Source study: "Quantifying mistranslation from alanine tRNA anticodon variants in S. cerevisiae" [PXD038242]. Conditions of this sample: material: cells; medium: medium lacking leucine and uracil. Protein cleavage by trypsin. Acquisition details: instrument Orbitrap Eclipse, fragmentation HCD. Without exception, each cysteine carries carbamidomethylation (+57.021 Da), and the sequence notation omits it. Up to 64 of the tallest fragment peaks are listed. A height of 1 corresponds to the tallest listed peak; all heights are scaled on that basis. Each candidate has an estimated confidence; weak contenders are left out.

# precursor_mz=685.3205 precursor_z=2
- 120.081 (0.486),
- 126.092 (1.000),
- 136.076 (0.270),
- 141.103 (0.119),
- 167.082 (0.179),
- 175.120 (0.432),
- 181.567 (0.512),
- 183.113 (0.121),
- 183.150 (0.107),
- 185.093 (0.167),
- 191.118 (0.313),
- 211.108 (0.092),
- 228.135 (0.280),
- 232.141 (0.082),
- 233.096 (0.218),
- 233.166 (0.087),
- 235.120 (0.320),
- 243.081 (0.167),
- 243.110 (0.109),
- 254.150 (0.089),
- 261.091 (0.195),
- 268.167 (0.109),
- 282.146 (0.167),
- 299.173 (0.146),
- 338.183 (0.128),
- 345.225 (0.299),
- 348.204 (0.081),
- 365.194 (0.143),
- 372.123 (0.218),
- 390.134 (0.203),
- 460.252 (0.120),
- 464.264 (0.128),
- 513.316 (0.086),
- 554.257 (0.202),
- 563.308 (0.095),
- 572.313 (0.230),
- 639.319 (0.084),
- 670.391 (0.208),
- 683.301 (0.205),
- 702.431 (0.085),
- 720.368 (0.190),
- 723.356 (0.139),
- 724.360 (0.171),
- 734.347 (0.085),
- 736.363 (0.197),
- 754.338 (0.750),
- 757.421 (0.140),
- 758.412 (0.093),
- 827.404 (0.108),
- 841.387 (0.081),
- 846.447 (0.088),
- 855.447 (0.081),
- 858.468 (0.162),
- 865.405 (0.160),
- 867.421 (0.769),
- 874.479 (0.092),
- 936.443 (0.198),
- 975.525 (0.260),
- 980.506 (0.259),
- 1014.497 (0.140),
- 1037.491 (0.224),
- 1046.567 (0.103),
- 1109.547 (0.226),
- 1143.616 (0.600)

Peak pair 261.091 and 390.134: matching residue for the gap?
Difference 129.043, in line with glutamate (E) (residue mass 129.043).

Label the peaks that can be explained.
- y7, 867.421
- y6, 754.338
- y1, 175.120
- Imm-Y, 136.076
- y8, 980.506
- y9, 1109.547
- a2, 233.096
- b3-H2O, 372.123
- y5, 683.301
- b3, 390.134
- y4, 554.257
- b2, 261.091
- b2-H2O, 243.081
- y2, 338.183

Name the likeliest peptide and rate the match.
1. EMEILAESEYR (0.99)

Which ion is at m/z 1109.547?
For m/z 1109.547, the assignment is y9: the last 9 residues (EILAESEYR), charge 1+.